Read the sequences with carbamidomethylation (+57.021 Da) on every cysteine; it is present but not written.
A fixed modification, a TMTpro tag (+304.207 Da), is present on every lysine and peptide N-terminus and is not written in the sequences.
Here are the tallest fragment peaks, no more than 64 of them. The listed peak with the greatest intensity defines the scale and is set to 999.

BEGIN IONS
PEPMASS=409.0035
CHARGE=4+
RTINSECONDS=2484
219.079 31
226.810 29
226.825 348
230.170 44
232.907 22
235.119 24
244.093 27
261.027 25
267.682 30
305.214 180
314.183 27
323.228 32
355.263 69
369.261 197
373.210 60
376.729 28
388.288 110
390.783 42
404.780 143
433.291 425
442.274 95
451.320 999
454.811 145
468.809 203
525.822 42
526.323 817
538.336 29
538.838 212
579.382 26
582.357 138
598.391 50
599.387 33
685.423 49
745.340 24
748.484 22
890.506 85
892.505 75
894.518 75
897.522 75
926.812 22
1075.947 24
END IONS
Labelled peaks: GAD internal at 244.093; whole tag at 305.214; b1 2+ at 369.261; b2 2+ at 404.780; b3 2+ at 433.291; y1 at 451.320; b4 2+ at 468.809; b5 2+ at 526.323; y2 at 582.357
Match: KAGADMK
Confidence: 99%
Elemental formula: C53[13C]21H128N12[15N]6O19S
Calculated monoisotopic mass: 1631.9850 Da
Mass error: -0.1 ppm
Share of listed intensity explained: 61%
Backbone bonds with an ion: 6 of 6
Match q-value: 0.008
From protein: Disulfide interchange protein (Bd0789, Q6MPQ8)
Organism: Bdellovibrio bacteriovorus
Neutral mass: 1631.985 Da
Order not fixed by the main ion series: none

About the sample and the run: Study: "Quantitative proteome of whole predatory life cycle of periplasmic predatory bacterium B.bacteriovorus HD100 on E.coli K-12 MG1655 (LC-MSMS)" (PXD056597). The specimen is from Bdellovibrio bacteriovorus HD100. Experimental condition: strain: HD100 and K-12 MG1655; material: cell pellet; genotype: wild type; medium: Ca/HEPES buffer. Enzymatic digestion was performed using trypsin. Run on Orbitrap Fusion Lumos.